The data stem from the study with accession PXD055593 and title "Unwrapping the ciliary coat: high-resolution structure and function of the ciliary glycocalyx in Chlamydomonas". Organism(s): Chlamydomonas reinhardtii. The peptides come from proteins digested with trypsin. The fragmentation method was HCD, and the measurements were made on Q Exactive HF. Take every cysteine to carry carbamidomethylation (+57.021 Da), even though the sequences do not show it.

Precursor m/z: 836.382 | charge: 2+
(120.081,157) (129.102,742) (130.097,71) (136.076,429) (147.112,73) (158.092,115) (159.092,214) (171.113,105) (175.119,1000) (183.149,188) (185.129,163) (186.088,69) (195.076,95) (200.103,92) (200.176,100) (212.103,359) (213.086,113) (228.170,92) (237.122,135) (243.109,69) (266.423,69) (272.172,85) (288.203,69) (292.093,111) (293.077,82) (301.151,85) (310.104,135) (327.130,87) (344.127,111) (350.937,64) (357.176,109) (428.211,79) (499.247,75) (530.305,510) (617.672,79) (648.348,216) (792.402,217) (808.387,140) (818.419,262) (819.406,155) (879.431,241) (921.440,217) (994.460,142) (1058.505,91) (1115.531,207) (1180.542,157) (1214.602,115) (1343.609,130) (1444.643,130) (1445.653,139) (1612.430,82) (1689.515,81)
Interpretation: NPDMVGHTGDMAATVR (confident)
Modified residues: none; Theoretical neutral mass: 1670.7505 Da; Peptide ends: one end was not made by the enzyme; Order not fixed by the main ion series: N1-P2, T8-D10, M11-V15
What each peak is:
(120.081,157)(?) (129.102,742)(?) (130.097,71)(?) (136.076,429)(?) (147.112,73)(?) (158.092,115)(y1-NH3) (159.092,214)(?) (171.113,105)(?) (175.119,1000)(y1) (183.149,188)(?) (185.129,163)(?) (186.088,69)(?) (195.076,95)(b2-NH3) (200.103,92)(?) (200.176,100)(?) (212.103,359)(b2) (213.086,113)(?) (228.170,92)(?) (237.122,135)(?) (243.109,69)(?) (266.423,69)(?) (272.172,85)(?) (288.203,69)(?) (292.093,111)(?) (293.077,82)(?) (301.151,85)(?) (310.104,135)(b3-NH3) (327.130,87)(b3) (344.127,111)(int(PDM)) (350.937,64)(?) (357.176,109)(?) (428.211,79)(?) (499.247,75)(?) (530.305,510)(?) (617.672,79)(?) (648.348,216)(y6) (792.402,217)(?) (808.387,140)(?) (818.419,262)(?) (819.406,155)(?) (879.431,241)(?) (921.440,217)(y9) (994.460,142)(?) (1058.505,91)(y10) (1115.531,207)(y11) (1180.542,157)(?) (1214.602,115)(y12) (1343.609,130)(?) (1444.643,130)(?) (1445.653,139)(?) (1612.430,82)(?) (1689.515,81)(?)